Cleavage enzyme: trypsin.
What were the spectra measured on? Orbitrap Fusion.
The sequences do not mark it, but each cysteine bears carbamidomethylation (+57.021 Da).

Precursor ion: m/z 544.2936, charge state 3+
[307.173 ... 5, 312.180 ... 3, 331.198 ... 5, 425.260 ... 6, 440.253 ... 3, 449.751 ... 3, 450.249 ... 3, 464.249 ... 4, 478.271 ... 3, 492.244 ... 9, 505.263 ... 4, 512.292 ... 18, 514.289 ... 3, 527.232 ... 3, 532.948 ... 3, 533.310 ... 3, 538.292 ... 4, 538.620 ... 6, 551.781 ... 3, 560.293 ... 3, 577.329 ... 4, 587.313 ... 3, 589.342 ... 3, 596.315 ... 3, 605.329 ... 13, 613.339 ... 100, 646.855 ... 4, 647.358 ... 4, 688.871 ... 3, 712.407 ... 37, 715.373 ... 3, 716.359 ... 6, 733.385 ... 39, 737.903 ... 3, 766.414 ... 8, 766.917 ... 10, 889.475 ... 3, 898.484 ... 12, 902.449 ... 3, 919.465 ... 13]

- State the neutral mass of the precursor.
  A neutral mass of 1629.859 Da follows from (m/z − 1.00728) × 3.

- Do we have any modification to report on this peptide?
  No, none to report.

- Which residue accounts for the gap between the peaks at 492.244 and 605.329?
  Gap: 113.085 | Match: leucine or isoleucine (L/I) | Residue mass: 113.084

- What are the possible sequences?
  1) KSEFINWITSLHR, 99%

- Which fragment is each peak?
  307.17  y5^2
312.18  y2
425.26  y3
464.25  a4
492.24  b4
505.26  y8-NH3^2
512.29  y4
538.29  p-H2O^3
538.62  p-NH3^3
551.78  b9-NH3^2
560.29  b9^2
577.33  a5
587.31  b5-H2O
596.32  y5-NH3
605.33  b5
613.34  y5

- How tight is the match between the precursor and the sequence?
  Error in ppm: -2.3 (calculated m/z 544.2949).

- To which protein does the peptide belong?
  NADPH--hemoprotein reductase (cysJ, A0AAC9D2M9, Flavobacterium anhuiense), residues 108 to 120.

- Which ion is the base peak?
  Peak m/z 613.339 -> y5: the last 5 residues (TSLHR), charge 1+.

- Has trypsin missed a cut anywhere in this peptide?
  Cleavage did not occur after K1; the total is 1.